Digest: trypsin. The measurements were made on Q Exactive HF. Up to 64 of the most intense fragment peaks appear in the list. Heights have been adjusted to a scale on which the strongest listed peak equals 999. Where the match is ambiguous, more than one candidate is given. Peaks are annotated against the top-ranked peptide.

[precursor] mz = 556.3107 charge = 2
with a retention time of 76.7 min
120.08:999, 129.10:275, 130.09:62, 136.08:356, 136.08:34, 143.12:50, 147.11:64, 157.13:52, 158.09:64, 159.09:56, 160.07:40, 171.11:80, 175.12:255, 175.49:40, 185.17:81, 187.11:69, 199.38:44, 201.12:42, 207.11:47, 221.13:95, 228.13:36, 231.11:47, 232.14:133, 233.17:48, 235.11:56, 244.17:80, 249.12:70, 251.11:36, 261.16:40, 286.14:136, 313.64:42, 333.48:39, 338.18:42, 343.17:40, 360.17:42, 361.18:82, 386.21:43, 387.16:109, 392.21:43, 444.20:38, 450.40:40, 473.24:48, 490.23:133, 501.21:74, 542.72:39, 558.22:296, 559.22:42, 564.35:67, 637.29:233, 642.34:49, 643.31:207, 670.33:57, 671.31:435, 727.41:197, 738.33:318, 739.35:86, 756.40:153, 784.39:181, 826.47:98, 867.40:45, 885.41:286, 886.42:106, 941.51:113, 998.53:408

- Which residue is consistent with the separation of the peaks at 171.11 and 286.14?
  Delta = 115.03; match: aspartate (D) (residue mass 115.03).

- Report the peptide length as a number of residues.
  Length: 9 residues.

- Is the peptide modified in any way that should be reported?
  No modification to report.

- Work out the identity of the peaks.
  - y(1), 175.12
- y(2), 338.18
- y(4), 564.35
- y(5), 727.41
- y(7), 941.51
- y(8), 998.53
- b(2), 171.11
- b(3), 286.14
- y(1)-NH3, 158.09
- a(2), 143.12
- immonium Y, 136.08

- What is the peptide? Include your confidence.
  IGDVYLLYR
Confidence in the match: 0.99
Runners-up: none

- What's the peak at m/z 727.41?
  m/z 727.41, ion y(5), the last 5 residues (YLLYR), charge 1+.

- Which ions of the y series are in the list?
  y1, y2, y4, y5, y7 and y8.